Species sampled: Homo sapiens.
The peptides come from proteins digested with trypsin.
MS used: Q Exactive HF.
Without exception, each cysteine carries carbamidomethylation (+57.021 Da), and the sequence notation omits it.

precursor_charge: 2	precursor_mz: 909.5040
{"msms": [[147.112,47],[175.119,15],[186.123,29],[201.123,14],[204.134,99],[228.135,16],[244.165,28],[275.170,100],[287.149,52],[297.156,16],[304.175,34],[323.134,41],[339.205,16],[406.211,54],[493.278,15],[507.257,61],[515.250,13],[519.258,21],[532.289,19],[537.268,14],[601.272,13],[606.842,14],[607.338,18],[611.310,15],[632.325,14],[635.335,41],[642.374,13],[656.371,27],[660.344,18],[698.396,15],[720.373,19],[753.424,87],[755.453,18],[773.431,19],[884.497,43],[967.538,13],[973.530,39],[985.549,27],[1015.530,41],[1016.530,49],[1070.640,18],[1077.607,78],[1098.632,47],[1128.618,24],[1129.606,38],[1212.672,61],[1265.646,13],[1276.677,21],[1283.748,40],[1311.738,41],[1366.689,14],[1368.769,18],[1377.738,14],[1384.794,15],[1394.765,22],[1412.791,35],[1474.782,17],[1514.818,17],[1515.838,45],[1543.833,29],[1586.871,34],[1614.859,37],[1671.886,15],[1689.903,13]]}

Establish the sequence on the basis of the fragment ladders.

A neutral mass of 1816.993 Da follows from the precursor at m/z 909.5040 with charge 2+.

With water plus a proton (19.018) as the starting point, the y ladder from the C-terminus reads:
y1 147.112: +128.094 = K
y2 204.134: +57.022 = G
y3 275.170: +71.036 = A
y4 406.211: +131.041 = M
y5 507.257: +101.046 = T
y7 720.373: +213.116 = tentatively G + R, or N + V, order unknown
y 1514.818: +794.445 = a gap (residues unknown)
Gap between the last y ion and the whole peptide (MH+): 303.18 = tentatively F + R, order unknown

b fragments, read from the N-terminus, starting with one proton (1.007):
b2 304.175: +303.168 = tentatively F + R, order unknown
b 642.374: +338.199 = a gap (residues unknown)
b 755.453: +113.079 = L/I
b 884.497: +129.044 = E
b 985.549: +101.052 = T
b 1098.632: +113.083 = L/I
b 1212.672: +114.040 = N
b 1311.738: +99.066 = V
b 1412.791: +101.053 = T
b 1543.833: +131.042 = M
b 1614.859: +71.026 = A
b 1671.886: +57.027 = G
Last b ion to whole peptide (MH+, less water): 128.10 = K

Together the steps give <gap 303.168><gap 338.199>LETLNVTMAGK, with each open stretch written as its mass. Leu and Ile weigh the same, so both are written L.

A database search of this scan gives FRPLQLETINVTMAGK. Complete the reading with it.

FR accounts for the 303.168 gap (calc. 303.170).
PLQ accounts for the 338.199 gap (calc. 338.195).
Peptide mass: 1816.987 Da (calculated).

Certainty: firm
Identified fragments:
m/z 147.112: y1
m/z 186.123: y2-H2O
m/z 201.123: internal VT
m/z 204.134: y2
m/z 228.135: internal IN
m/z 275.170: y3
m/z 287.149: b2-NH3
m/z 304.175: b2
m/z 339.205: internal PLQ
m/z 406.211: y4
m/z 493.278: b8++
m/z 507.257: y5
m/z 606.842: b10++
m/z 607.338: b10++ isotope
m/z 642.374: b5
m/z 656.371: b11++
m/z 698.396: b12-NH3++
m/z 720.373: y7
m/z 755.453: b6
m/z 884.497: b7
m/z 967.538: b8-H2O
m/z 985.549: b8
m/z 1070.640: a9
m/z 1098.632: b9
m/z 1212.672: b10
m/z 1283.748: a11
m/z 1311.738: b11
m/z 1384.794: a12
m/z 1394.765: b12-H2O
m/z 1412.791: b12
m/z 1514.818: y14
m/z 1515.838: a13
m/z 1543.833: b13
m/z 1586.871: a14
m/z 1614.859: b14
m/z 1671.886: b15